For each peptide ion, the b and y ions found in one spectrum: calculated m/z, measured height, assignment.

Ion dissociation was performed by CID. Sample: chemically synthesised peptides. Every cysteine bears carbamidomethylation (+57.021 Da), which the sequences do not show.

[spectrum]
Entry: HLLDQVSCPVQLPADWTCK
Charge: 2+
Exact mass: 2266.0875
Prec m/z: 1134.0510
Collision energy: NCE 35
364.234/13 = b3 | 408.191/47 = y3 | 479.261/96 = b4 | 525.755/2 = b9^2
575.290/4 = b10^2 | 594.270/246 = y4 | 607.320/56 = b5 | 609.303/7 = y10^2
639.319/6 = b11^2 | 657.829/2 = y11^2 | 706.388/210 = b6 | 709.297/72 = y5
744.387/4 = b13^2 | 780.334/24 = y6 | 781.361/19 = y13^2 | 793.420/93 = b7
830.895/2 = y14^2 | 837.419/6 = b15^2 | 877.387/1000 = y7 | 894.924/4 = y15^2
952.438/6 = y16^2 | 953.451/315 = b8 | 980.983/3 = b17^2 | 990.471/319 = y8
1008.979/16 = y17^2 | 1050.504/15 = b9 | 1060.998/11 = b18^2 | 1065.522/6 = y18^2
1118.530/104 = y9 | 1149.572/132 = b10 | 1217.598/28 = y10 | 1277.631/273 = b11
1314.651/501 = y11 | 1390.715/734 = b12 | 1474.682/133 = y12 | 1487.767/15 = b13
1558.805/39 = b14 | 1561.714/312 = y13 | 1660.782/64 = y14 | 1673.832/153 = b15
1788.841/79 = y15 | 1859.911/31 = b16 | 1903.868/52 = y16 | 1960.959/19 = b17

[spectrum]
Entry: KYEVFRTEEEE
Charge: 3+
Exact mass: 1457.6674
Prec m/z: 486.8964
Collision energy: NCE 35
146.586/1 = b2^2 | 148.060/94 = y1 | 211.108/1 = b3^2 | 277.103/21 = y2
292.166/2 = b2 | 334.176/12 = b5^2 | 396.672/2 = y6^2 | 406.146/14 = y3
412.227/87 = b6^2 | 421.208/8 = b3 | 462.751/78 = b7^2 | 470.206/33 = y7^2
520.277/21 = b4 | 527.272/126 = b8^2 | 535.188/2 = y4 | 584.262/6 = y9^2
591.793/225 = b9^2 | 636.236/13 = y5 | 656.314/1000 = b10^2 | 667.345/1 = b5
792.337/2 = y6 | 823.446/1 = b6 | 939.405/1 = y7

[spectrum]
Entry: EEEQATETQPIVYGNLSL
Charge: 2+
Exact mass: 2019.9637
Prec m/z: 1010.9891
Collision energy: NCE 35
332.218/2 = y3 | 388.135/6 = b3 | 503.282/26 = y5 | 516.194/21 = b4
587.231/31 = b5 | 666.346/164 = y6 | 688.278/56 = b6 | 765.414/96 = y7
817.321/82 = b7 | 878.498/11 = y8 | 918.369/123 = b8 | 975.551/1000 = y9
1046.427/731 = b9 | 1103.609/149 = y10 | 1143.480/6 = b10 | 1204.657/116 = y11
1256.564/72 = b11 | 1333.700/103 = y12 | 1355.633/231 = b12 | 1434.747/60 = y13
1505.785/23 = y14 | 1518.696/72 = b13 | 1575.717/5 = b14 | 1633.843/7 = y15
1689.760/12 = b15 | 1802.844/7 = b16 | 1889.876/2 = b17

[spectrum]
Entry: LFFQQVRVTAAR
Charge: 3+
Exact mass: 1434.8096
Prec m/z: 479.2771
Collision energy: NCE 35
159.100/4 = y3^2 | 175.119/13 = y1 | 246.156/3 = y2 | 259.158/11 = y5^2
261.160/122 = b2 | 317.193/10 = y3 | 337.209/42 = y6^2 | 386.743/46 = y7^2
408.228/19 = b3 | 418.241/21 = y4 | 450.772/102 = y8^2 | 460.261/203 = b7^2
509.795/16 = b8^2 | 514.802/102 = y9^2 | 517.309/25 = y5 | 536.287/11 = b4
560.319/2 = b9^2 | 588.336/1000 = y10^2 | 595.838/72 = b10^2 | 661.870/112 = y11^2
664.345/12 = b5 | 673.410/24 = y6 | 763.414/8 = b6 | 772.479/7 = y7
900.537/1 = y8 | 919.515/1 = b7

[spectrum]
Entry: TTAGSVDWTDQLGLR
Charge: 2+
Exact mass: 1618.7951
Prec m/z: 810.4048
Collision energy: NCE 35
274.140/7 = b3 | 288.203/47 = y2 | 331.161/12 = b4 | 345.224/230 = y3
418.193/31 = b5 | 458.309/161 = y4 | 517.262/70 = b6 | 552.278/13 = y9^2
586.367/145 = y5 | 601.812/21 = y10^2 | 632.289/162 = b7 | 645.328/23 = y11^2
673.839/79 = y12^2 | 701.394/310 = y6 | 709.357/516 = y13^2 | 759.881/29 = y14^2
802.442/461 = y7 | 818.368/18 = b8 | 919.416/55 = b9 | 988.521/476 = y8
1034.443/83 = b10 | 1103.548/1000 = y9 | 1162.501/69 = b11 | 1202.616/267 = y10
1275.585/122 = b12 | 1289.648/100 = y11 | 1332.607/37 = b13 | 1346.670/142 = y12
1417.707/64 = y13 | 1445.691/53 = b14

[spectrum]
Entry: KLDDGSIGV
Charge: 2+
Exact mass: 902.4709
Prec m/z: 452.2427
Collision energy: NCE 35
175.108/409 = y2 | 242.186/38 = b2 | 265.134/1 = b5^2 | 288.192/75 = y3
357.213/142 = b3 | 365.193/12 = b7^2 | 375.224/44 = y4 | 393.703/255 = b8^2
432.245/16 = y5 | 472.240/12 = b4 | 529.262/50 = b5 | 547.272/123 = y6
616.294/122 = b6 | 662.299/87 = y7 | 729.378/1000 = b7 | 775.383/3 = y8
786.399/371 = b8

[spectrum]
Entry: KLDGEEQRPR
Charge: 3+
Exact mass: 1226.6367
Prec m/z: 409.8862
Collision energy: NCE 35
121.597/3 = b2^2 | 175.119/107 = y1 | 179.110/5 = b3^2 | 214.640/7 = y3^2
242.186/39 = b2 | 272.142/83 = b5^2 | 272.172/83 = y2 | 278.669/680 = y4^2
343.191/266 = y5^2 | 357.213/129 = b3 | 400.693/668 = b7^2 | 428.273/80 = y3
436.223/561 = y7^2 | 478.743/168 = b8^2 | 493.736/612 = y8^2 | 527.270/50 = b9^2
543.277/45 = b5 | 550.278/1000 = y9^2 | 556.331/61 = y4 | 672.320/102 = b6

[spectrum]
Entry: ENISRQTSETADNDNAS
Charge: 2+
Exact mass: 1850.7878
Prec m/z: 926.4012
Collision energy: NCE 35
291.130/11 = y3 | 357.177/16 = b3 | 406.157/22 = y4 | 444.209/9 = b4
458.728/4 = b8^2 | 520.200/70 = y5 | 523.249/2 = b9^2 | 600.310/142 = b5
609.291/4 = b11^2 | 635.227/157 = y6 | 704.800/7 = y13^2 | 706.264/202 = y7
723.826/36 = b13^2 | 728.369/189 = b6 | 748.316/44 = y14^2 | 781.340/56 = b14^2
804.858/72 = y15^2 | 807.312/551 = y8 | 829.416/586 = b7 | 838.361/280 = b15^2
861.880/21 = y16^2 | 873.880/1000 = b16^2 | 916.448/68 = b8 | 936.354/47 = y9
1023.386/244 = y10 | 1045.491/939 = b9 | 1124.434/103 = y11 | 1146.539/495 = b10
1217.576/644 = b11 | 1252.492/74 = y12 | 1332.603/291 = b12 | 1408.594/55 = y13
1446.646/115 = b13 | 1495.625/91 = y14 | 1561.672/102 = b14 | 1608.710/9 = y15
1675.715/1 = b15